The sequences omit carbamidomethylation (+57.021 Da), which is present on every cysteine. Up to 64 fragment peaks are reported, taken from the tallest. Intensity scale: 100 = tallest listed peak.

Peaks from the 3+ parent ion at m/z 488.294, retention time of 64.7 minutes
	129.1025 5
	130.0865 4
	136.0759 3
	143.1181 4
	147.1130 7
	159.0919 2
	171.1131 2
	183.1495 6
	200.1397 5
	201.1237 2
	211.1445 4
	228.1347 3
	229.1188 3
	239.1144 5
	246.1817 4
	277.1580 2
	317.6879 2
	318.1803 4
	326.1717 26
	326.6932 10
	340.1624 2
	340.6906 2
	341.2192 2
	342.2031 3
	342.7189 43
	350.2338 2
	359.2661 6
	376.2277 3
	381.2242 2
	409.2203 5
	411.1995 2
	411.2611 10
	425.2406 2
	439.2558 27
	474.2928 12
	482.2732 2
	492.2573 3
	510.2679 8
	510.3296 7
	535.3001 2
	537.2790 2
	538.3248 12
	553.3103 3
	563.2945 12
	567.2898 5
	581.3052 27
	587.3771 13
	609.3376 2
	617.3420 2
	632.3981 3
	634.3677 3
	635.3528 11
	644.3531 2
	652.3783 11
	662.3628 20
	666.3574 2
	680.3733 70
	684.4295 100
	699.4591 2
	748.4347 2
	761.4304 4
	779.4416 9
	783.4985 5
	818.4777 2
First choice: GLTFTATGIQKVVK (confidence 0.60) or something else (confidence 0.40)
Observed mass: 1461.860 Da
Fragment ions:
129.10,y(1)-H2O
130.09,y(1)-NH3
143.12,a(2)
147.11,y(1)
171.11,b(2)
246.18,y(2)
609.34,b(12)++

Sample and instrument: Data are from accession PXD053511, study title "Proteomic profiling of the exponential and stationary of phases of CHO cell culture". Taxonomy: Cricetulus griseus. The sample: strain: CHO-K1GS (non-antibody producing); material: cell pellet; medium: CD FortiCHO with 4 mM L-glutamine; treatment: cycloheximide before harvest; dose: 100 µg/ml for 5 min; time: 96 h (exponential phase). Digestion: trypsin. Recorded with HCD fragmentation (instrument: Orbitrap Eclipse).